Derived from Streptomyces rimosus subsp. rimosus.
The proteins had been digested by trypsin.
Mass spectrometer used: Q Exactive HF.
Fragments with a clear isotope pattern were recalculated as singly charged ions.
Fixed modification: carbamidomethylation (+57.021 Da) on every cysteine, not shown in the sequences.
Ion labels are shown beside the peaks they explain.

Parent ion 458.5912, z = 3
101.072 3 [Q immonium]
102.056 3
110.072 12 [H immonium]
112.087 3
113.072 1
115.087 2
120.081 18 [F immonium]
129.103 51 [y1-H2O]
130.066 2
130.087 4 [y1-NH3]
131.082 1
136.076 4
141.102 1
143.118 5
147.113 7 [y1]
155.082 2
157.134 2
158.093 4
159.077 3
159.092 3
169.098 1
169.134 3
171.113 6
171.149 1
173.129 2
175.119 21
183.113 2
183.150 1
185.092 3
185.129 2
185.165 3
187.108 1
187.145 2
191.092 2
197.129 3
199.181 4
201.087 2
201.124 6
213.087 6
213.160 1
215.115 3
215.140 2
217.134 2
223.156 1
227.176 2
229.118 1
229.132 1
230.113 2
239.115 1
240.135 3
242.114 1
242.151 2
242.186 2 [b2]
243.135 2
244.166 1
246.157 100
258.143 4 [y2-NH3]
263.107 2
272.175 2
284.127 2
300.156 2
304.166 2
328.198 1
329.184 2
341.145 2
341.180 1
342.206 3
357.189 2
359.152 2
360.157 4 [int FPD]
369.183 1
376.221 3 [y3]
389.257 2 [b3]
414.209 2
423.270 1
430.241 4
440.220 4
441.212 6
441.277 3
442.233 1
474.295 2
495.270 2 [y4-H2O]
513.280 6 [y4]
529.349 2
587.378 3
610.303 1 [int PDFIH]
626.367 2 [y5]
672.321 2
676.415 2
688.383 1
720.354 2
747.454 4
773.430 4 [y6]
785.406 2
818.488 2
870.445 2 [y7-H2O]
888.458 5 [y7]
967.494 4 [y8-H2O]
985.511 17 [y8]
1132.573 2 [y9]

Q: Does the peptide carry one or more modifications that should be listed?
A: No modifications to list.

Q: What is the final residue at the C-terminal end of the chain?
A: Lysine (K).

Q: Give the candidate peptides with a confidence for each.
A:
1. IKFPDFIHTQK (99%)

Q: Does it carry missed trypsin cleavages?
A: n = 1; after K2.

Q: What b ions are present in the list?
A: b2 and b3.